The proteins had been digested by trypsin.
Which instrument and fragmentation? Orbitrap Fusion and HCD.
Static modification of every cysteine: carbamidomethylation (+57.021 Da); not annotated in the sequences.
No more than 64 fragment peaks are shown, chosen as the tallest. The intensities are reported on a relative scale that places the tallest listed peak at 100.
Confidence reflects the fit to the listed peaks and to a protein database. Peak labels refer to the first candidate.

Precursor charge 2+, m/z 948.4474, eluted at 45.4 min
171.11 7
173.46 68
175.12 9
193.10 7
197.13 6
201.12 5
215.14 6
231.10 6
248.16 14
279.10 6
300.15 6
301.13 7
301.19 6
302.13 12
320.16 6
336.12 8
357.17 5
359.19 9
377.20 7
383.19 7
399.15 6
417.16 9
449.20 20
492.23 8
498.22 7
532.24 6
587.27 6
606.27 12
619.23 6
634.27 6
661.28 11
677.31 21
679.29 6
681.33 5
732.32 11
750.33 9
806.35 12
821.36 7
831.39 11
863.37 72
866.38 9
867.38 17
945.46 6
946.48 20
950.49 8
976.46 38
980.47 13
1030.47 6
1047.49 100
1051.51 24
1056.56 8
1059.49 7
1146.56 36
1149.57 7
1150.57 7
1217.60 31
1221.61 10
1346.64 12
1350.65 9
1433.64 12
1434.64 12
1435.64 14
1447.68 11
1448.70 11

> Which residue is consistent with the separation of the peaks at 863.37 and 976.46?
The gap is 113.09, which matches leucine or isoleucine (L/I), residue mass 113.08.

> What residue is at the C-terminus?
It is lysine (K).

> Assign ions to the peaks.
248.16 y(2)
377.20 y(3)
492.23 y(4)
606.27 y(5)
677.31 y(6)
806.35 y(7)
863.37 y(8)
976.46 y(9)
1047.49 y(10)
1146.56 y(11)
1217.60 y(12)
1346.64 y(13)
1447.68 y(14)
171.11 b(2)
449.20 b(4)
679.29 b(6)
750.33 b(7)
359.19 y(3)-H2O
1030.47 y(10)-NH3
532.24 b(5)-H2O
661.28 b(6)-H2O
732.32 b(7)-H2O
831.39 b(8)-H2O
231.10 internal TE
279.10 internal YD
300.15 internal EAV
302.13 internal TEA
336.12 internal GYD
417.16 internal DTEA

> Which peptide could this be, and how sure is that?
LGYDTEAVALGEANDETK (99%)

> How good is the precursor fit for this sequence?
Since the calculated m/z is 948.4471, the error works out to +0.3 ppm.

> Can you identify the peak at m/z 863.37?
That's y(8) at m/z 863.37, in other words the last 8 residues (GEANDETK), charge 1+.

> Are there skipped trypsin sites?
No, none.